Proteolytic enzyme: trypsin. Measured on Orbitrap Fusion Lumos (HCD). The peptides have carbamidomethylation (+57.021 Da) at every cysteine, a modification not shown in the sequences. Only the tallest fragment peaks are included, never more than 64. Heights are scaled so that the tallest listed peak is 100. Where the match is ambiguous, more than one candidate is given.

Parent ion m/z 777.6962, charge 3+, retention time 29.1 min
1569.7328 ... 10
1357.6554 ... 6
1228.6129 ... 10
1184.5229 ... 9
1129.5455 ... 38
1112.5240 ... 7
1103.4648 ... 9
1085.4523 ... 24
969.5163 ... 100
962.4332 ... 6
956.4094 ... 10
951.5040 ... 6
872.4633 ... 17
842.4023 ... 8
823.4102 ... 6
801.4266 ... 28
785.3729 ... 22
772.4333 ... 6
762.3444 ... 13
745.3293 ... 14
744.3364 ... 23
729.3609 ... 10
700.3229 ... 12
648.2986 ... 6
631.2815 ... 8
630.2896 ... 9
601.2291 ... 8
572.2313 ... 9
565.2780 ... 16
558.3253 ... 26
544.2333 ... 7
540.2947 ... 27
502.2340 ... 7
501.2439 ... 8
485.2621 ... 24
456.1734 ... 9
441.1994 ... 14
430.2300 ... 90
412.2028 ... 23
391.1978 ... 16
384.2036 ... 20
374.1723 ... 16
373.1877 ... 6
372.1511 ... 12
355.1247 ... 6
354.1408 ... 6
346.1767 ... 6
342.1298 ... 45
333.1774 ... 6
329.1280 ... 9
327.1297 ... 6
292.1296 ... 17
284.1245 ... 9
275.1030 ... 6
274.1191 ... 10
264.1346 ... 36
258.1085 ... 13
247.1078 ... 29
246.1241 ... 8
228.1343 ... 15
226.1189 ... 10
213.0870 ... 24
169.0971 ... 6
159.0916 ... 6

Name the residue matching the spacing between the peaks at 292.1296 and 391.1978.
Gap of 99.0682 observed, consistent with residue mass 99.0684 for valine (V).

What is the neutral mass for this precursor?
2330.067 Da, i.e. (m/z − 1.00728) × 3.

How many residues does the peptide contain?
20 residues long.

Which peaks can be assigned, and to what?
ion	m/z
y3 +GEK	333.1774
y4 +P	430.2300
y5 +K	558.3253
y7 +GW	801.4266
y8 +A	872.4633
y9 +P	969.5163
y9 2+	485.2621
y10 +C	1129.5455
y10 2+	565.2780
y11 +V	1228.6129
y12 +E	1357.6554
y14 +PD	1569.7328
y14 2+	785.3729
y15 2+ +N	842.4023
b2 +QY	292.1296
b3 +V	391.1978
b5 +QE	648.2986
b6 +N	762.3444
b9 +PDE	1103.4648
y9-H2O	951.5040
y10-NH3	1112.5240
y17-NH3 2+	962.4332
b2-H2O	274.1191
b2-NH3	275.1030
b3-H2O	373.1877
b3-NH3	374.1723
b4-H2O	501.2439
b4-NH3	502.2340
b5-H2O	630.2896
b6-H2O	744.3364
b8-H2O	956.4094
b9-H2O	1085.4523
b10-H2O	1184.5229
a2	264.1346
int PA	169.0971
int PD	213.0870
int PAG	226.1189
int VQ	228.1343
int QE	258.1085
int PGE	284.1245
int NPD	327.1297
int CPA	329.1280
int PDE	342.1298
int QEN-H2O	354.1408
int QEN	372.1511
int PDEV	441.1994
int ENPD	456.1734
int PAGWK	540.2947
int PDEVC	601.2291
imm(W)	159.0916

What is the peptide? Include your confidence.
QYVQENPDEVCPAGWKPGEK
Estimated confidence: 99%
Other possibilities: none found

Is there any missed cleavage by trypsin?
None.